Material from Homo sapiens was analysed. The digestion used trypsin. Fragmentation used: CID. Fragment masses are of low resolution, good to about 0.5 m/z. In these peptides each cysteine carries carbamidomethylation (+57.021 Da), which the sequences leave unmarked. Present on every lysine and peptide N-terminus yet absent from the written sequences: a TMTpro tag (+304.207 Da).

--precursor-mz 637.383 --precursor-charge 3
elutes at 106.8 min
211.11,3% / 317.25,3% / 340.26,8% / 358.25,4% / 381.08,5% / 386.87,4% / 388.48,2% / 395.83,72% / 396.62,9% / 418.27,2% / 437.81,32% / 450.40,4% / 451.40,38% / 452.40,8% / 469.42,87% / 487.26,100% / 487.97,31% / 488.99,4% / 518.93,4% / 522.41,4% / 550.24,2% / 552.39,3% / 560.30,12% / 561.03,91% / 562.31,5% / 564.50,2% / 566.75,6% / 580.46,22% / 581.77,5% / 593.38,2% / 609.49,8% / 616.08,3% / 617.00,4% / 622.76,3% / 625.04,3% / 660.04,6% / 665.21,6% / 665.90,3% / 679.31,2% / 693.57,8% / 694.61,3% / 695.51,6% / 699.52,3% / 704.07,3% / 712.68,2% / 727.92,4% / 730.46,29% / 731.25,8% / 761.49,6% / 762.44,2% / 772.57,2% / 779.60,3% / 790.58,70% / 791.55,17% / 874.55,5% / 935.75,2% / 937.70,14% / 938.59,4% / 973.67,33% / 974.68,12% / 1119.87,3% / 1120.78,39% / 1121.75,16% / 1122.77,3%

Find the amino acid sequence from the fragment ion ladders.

Precursor neutral mass is 1909.127 Da (m/z 637.383, charge state 3+).

The y-ion series, read from the C-terminus, with a start of 19.018 (water plus a proton):
y1 451.40: +432.38 = K(+304.21)
y2 580.46: +129.06 = E
y3 693.57: +113.11 = L/I
y4 790.58: +97.01 = P
y5 937.70: +147.12 = F
From the last y ion up to MH+: 972.43 = residues left unassigned

b ions read from the N-terminal end; the starting point is a proton (1.007):
b 761.49: +760.48 = residues left unassigned
b 874.55: +113.06 = L/I
b 973.67: +99.12 = V
b 1120.78: +147.11 = F

Together the steps give [760.48]LVFPLEK, with each open stretch written as its mass. Any L could be I.

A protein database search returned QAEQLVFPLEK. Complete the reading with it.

(tmtpro)-QAEQ weighs 760.404, for the gap of 760.48.
Peptide mass: 1909.117 Da (calculated).

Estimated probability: 0.99
Matched peaks: 395.83: y4++ | 437.81: b5++ | 451.40: y1 | 452.40: y1 iso1 | 469.42: y5++ | 487.26: b6++ | 518.93: y6++ | 561.03: b7++ | 580.46: y2 | 609.49: b8++ | 693.57: y3 | 694.61: y3 iso1 | 704.07: y9++ | 730.46: b10++ | 761.49: b4 | 762.44: b4 iso1 | 772.57: y4-H2O | 790.58: y4 | 791.55: y4 iso1 | 874.55: b5 | 937.70: y5 | 938.59: y5 iso1 | 973.67: b6 | 974.68: b6 iso1 | 1120.78: b7 | 1121.75: b7 iso1